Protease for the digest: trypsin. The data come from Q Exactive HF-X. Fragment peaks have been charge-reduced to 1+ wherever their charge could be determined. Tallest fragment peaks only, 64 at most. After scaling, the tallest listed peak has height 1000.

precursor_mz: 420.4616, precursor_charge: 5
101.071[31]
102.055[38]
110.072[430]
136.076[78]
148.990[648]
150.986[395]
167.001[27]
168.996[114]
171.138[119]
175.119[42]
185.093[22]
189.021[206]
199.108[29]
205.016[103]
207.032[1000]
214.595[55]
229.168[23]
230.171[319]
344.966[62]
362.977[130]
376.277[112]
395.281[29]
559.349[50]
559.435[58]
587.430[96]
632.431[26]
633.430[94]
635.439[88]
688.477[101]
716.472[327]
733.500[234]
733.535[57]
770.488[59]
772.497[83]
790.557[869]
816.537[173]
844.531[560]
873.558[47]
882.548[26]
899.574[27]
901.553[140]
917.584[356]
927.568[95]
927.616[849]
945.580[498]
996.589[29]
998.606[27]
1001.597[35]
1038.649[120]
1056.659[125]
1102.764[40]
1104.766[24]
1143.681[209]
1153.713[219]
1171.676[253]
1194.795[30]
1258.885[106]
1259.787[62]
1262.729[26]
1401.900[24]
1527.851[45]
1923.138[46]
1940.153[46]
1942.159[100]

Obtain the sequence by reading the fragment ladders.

The precursor at m/z 420.4616 with charge 5+ has a neutral mass of 2097.272 Da.

Reading the y ions from the C-terminus, with water plus a proton (19.018) as the start:
y1 376.277: +357.259 = K(+229.16)
y2 733.535: +357.258 = K(+229.16)
y3 790.557: +57.022 = G
y4 927.616: +137.059 = H
y5 1056.659: +129.043 = E
y6 1153.713: +97.054 = P
The gap from the last y ion to the whole peptide (MH+) is 944.57, which corresponds to residues left unassigned

b series, N-terminal residue first, counted from a proton (1.007):
b1 587.430: +586.423 = K(+229.16) with the terminal +229.16
b2 716.472: +129.042 = E
b3 844.531: +128.059 = Q
b4 945.580: +101.049 = T
b6 1171.676: +226.096 = a gap consistent with E + P

Spectrum assigned to [TMT6plex]-K[TMT6plex]EQTPEHGK[TMT6plex]K[TMT6plex] (calc. 2097.272 Da).

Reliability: secure
Ions assigned:
mz,ion
790.56,y3
927.62,y4
844.53,b3
945.58,b4
110.07,imm. H
917.58,a4
716.47,b2
230.17,cleaved tag
1171.68,b6
1153.71,y6
1143.68,a6
816.54,a3
1056.66,y5
1038.65,y5-H2O
376.28,y1
688.48,a2
587.43,b1
927.57,b4-H2O
559.44,a1
733.54,y2
102.06,imm. E
101.07,imm. Q
199.11,internal-TP